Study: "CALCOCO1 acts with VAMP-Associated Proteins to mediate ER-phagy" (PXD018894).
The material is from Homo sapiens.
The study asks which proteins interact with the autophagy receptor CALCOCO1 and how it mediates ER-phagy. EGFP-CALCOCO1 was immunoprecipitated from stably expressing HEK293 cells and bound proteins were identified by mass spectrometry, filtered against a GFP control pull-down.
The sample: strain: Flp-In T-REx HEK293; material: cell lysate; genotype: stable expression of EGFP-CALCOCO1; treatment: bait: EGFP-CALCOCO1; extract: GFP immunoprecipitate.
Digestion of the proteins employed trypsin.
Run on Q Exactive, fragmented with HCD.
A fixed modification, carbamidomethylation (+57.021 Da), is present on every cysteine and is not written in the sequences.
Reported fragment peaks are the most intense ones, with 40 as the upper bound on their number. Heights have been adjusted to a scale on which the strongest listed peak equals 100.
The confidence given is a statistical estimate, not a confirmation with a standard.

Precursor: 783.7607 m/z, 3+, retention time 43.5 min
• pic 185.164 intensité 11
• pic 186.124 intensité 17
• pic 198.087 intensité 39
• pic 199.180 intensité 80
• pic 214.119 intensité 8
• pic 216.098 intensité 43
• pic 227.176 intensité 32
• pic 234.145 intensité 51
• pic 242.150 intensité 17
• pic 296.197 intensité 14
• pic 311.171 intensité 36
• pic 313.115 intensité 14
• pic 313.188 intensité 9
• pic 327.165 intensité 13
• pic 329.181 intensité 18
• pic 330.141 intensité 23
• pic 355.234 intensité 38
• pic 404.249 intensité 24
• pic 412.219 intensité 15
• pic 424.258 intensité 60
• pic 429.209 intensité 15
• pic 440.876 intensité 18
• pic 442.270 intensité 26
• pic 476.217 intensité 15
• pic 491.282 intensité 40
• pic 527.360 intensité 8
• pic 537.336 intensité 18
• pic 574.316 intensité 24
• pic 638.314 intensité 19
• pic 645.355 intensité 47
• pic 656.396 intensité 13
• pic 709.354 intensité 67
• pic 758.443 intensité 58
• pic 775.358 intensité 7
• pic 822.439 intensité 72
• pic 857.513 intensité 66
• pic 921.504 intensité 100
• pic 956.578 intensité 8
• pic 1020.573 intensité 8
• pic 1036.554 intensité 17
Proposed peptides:
- LIQSITGTSVSQNVVIAM(+15.99)SGISK (confidence 99%)
Mods: oxidation on M18
Theoretical neutral mass: 2348.2621 Da
Error: -0.8 ppm
Backbone bonds with an ion: 12 of 22
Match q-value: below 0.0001
From protein: Transcription initiation factor TFIID subunit 11 (TAF11, Q15544)
Annotation: y9 = 921.504, a2 = 199.180, y8 = 822.439, y7 = 709.354, y9-CH4SO = 857.513, b4-H2O = 424.258, y8-CH4SO = 758.443, y2 = 234.145, y7-CH4SO = 645.355, int QS = 216.098, y5 = 491.282, int QS-H2O = 198.087, b3 = 355.234, int IQS-H2O = 311.171, b2 = 227.176, b4 = 442.270, y4 = 404.249, y6-CH4SO = 574.316, int SQN = 330.141, y6 = 638.314, int IQS = 329.181, b5-H2O = 537.336, int NV-CO = 186.124, int IQ = 242.150, int VSQN = 429.209, b6 = 656.396, int NVV = 313.188, int NV = 214.119, y10 = 1020.573, y10-CH4SO = 956.578